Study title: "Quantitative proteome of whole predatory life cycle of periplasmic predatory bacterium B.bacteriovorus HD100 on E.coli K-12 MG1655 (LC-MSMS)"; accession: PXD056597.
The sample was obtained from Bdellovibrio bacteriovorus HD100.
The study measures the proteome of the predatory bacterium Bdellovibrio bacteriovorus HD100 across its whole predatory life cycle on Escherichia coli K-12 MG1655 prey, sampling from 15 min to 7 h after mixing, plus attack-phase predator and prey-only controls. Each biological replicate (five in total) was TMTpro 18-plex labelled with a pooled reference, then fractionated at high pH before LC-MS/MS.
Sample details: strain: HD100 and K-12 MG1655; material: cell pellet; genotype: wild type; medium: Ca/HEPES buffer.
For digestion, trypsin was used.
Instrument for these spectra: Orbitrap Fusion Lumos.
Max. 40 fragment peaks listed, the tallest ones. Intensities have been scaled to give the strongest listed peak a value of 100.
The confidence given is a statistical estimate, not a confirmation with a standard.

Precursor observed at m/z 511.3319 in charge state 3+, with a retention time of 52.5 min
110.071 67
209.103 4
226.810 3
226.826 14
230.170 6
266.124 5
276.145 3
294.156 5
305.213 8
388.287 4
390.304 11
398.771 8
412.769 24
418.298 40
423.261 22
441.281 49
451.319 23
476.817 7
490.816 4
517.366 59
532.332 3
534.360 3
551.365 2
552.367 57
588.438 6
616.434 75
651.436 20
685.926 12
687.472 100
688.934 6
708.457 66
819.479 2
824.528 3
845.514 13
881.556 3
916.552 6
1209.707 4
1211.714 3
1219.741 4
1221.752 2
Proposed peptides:
1) (tmtpro)-IVVAHGVTK(tmtpro) [near certain]
PTMs: a TMTpro tag on the N-terminus and a TMTpro tag on K9; Mass error: -0.3 ppm; Intensity explained: 90%; Bond coverage: 8 of 8; Protein: ABC-type antimicrobial peptide transporter, permease component (Bd1112, Q6MNW8); Taxon: Bdellovibrio bacteriovorus; Order not shown by the fragments: none
Annotated peaks: 110.071 -> H immonium, 209.103 -> int AH, 266.124 -> int AHG, 294.156 -> int HGV, 305.213 -> intact tag, 390.304 -> a1, 412.769 -> b5++, 418.298 -> b1, 423.261 -> y5++, 441.281 -> b6++, 451.319 -> y1, 490.816 -> b7++, 517.366 -> b2, 532.332 -> b8-H2O++, 534.360 -> y2-H2O, 552.367 -> y2, 588.438 -> a3, 616.434 -> b3, 651.436 -> y3, 687.472 -> b4, 708.457 -> y4, 824.528 -> b5, 845.514 -> y5, 881.556 -> b6, 916.552 -> y6